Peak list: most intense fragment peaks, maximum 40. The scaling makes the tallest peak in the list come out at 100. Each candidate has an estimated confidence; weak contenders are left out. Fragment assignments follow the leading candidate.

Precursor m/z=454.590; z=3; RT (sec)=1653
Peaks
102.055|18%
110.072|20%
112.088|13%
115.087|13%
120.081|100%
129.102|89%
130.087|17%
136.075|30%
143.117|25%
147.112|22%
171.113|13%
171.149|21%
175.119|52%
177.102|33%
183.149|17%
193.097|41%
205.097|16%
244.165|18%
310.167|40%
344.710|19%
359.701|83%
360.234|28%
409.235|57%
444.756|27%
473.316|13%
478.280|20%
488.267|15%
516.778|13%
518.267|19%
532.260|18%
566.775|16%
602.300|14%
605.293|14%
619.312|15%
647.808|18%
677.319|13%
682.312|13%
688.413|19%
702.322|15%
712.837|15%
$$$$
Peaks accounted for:
175.119 y(1) +R
360.234 y(3) +GK
473.316 y(4) +I
120.081 b(2)-H2O²⁺
102.055 imm E
112.088 imm R-NH3
Sequence: KQIEEFNIGKR (probable)
Modified residues: none
Explained intensity: 21%
Cleavages seen: 3 of 10
Taxon: Homo sapiens
Measured neutral mass: 1360.748 Da
Order not shown by the fragments: K1-N7, G9-K10

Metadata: Sample origin: Homo sapiens. Sample conditions: strain: HEK293; material: cell lysate; extract: GFP-Trap affinity pull-down. Proteins were proteolysed with trypsin. MS/MS on Q Exactive HF-X, fragmentation by HCD.